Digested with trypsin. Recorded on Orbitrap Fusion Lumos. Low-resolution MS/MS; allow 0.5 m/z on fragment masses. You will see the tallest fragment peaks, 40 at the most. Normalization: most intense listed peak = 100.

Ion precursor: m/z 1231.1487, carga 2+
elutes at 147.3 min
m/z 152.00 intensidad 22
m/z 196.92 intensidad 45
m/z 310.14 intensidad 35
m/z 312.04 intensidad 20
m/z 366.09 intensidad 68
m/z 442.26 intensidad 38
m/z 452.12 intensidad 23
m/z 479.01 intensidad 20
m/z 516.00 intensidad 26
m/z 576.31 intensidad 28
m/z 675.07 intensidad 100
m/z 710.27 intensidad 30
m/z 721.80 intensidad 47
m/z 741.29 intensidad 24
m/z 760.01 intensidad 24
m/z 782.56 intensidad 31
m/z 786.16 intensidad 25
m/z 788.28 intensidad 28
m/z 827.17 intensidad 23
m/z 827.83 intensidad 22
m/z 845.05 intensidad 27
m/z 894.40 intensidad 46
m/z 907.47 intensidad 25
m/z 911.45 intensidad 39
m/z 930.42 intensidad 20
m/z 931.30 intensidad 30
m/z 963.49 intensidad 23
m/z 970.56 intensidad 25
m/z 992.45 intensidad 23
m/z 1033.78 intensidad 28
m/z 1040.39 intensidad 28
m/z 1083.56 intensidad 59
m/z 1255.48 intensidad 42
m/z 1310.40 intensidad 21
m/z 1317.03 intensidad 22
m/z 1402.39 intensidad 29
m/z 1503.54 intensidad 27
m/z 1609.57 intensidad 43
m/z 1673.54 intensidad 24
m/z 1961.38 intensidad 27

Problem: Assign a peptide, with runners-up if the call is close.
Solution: SDYLPVIGITM(ox)GDATGIGPEVIVK (prob. 0.99)

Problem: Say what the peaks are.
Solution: 366.09 is b3 | 479.01 is b4 | 576.31 is b5 | 675.07 is b6 | 741.29 is y7 | 788.28 is b7 | 827.17 is b8-H2O | 845.05 is b8 | 894.40 is y18++ or y9-NH3 | 911.45 is y9 | 930.42 is a9 | 992.45 is y20++ | 1083.56 is y11 | 1255.48 is y13 | 1402.39 is y14 | 1503.54 is y15 | 1673.54 is y17

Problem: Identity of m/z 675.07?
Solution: The signal at m/z 675.07 corresponds to b6, namely the first 6 residues (SDYLPV), charge 1+.

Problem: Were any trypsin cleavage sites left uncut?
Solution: None were missed.